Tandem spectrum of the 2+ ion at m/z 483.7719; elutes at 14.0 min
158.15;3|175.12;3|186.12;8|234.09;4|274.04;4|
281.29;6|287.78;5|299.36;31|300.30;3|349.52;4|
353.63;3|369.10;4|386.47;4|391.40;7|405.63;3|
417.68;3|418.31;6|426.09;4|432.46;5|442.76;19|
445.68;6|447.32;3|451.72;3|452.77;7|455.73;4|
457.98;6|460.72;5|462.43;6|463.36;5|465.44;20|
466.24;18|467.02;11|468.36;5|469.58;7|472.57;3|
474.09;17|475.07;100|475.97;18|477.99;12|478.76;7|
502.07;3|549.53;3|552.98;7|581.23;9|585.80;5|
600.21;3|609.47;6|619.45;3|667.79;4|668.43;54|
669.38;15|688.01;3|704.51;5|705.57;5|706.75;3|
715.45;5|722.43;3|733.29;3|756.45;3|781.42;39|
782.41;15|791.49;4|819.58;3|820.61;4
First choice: NAISPHLSK (prob. 0.95)
Modified residues: none | Elemental formula: C42H71N13O13 | Precursor error: -0.2 ppm | Explained intensity: 53% | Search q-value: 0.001 | Neutral mass: 965.529 Da
Peak labels:
158.15 → a(2)
186.12 → b(2)
234.09 → y(2)
281.29 → b(3)-H2O
299.36 → b(3)
369.10 → b(4)-NH3
465.44 → b(5)-H2O
475.07 → prec-H2O++
581.23 → y(5)
668.43 → y(6)
669.38 → y(6) isotope
715.45 → b(7)-H2O
733.29 → b(7)
781.42 → y(7)
782.41 → y(7) isotope

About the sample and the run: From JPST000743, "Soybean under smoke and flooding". The digestion used trypsin. Source instrument: LTQ Orbitrap. Low-resolution MS/MS; allow 0.5 m/z on fragment masses.